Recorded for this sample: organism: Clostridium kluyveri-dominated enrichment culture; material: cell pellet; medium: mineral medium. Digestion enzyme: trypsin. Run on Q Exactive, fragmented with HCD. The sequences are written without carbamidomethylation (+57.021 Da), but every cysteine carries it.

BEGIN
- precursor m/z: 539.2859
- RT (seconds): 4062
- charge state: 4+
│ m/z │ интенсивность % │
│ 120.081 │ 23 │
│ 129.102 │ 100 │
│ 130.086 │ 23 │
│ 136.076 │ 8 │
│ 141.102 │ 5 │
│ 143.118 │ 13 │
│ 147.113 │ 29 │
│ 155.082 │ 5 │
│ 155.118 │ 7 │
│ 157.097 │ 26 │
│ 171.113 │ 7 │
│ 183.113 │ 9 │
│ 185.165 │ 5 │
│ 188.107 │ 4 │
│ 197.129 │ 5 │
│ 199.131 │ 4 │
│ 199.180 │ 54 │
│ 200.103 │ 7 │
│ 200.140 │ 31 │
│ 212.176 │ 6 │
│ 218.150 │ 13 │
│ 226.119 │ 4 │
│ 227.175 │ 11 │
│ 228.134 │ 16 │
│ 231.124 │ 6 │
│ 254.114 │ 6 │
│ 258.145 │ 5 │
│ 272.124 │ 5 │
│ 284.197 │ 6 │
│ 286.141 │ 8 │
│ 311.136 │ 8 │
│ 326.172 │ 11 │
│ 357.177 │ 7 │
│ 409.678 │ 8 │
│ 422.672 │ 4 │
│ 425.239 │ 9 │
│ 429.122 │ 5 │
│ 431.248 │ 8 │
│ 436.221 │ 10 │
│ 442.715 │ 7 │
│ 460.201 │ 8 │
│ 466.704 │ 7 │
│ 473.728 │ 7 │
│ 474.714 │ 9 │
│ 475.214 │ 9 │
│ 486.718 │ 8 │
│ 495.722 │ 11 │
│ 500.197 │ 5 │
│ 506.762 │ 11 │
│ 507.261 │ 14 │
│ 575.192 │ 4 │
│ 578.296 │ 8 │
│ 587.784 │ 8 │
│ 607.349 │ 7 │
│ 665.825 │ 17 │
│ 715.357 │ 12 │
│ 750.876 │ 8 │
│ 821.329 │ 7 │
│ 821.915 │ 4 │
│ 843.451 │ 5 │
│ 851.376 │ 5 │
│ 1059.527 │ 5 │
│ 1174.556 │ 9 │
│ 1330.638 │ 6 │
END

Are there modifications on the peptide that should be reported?
No.

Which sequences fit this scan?
LIGVEAAGLGVDTDKHAASMAK [99%]

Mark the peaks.
| m/z | ion |
|---|---|
| 129.10 | y1-H2O |
| 199.18 | a2 |
| 200.14 | y2-H2O |
| 147.11 | y1 |
| 130.09 | y1-NH3 |
| 665.83 | y13++ |
| 228.13 | internal GLG |
| 507.26 | y5 |
| 218.15 | y2 |
| 715.36 | y7 |
| 227.18 | b2 |
| 436.22 | y4 |
| 1174.56 | y11 |
| 578.30 | y6 |
| 286.14 | internal GVE |
| 750.88 | y15++ |
| 587.78 | y11++ |
| 460.20 | internal DTDK |
| 357.18 | internal GVEA |
| 200.10 | internal AAG |
| 254.11 | internal EAA-H2O |
| 1330.64 | y13 |
| 284.20 | b3 |
| 1059.53 | y10 |
| 843.45 | y8 |
| 272.12 | internal EAA |
| 821.92 | y17++ |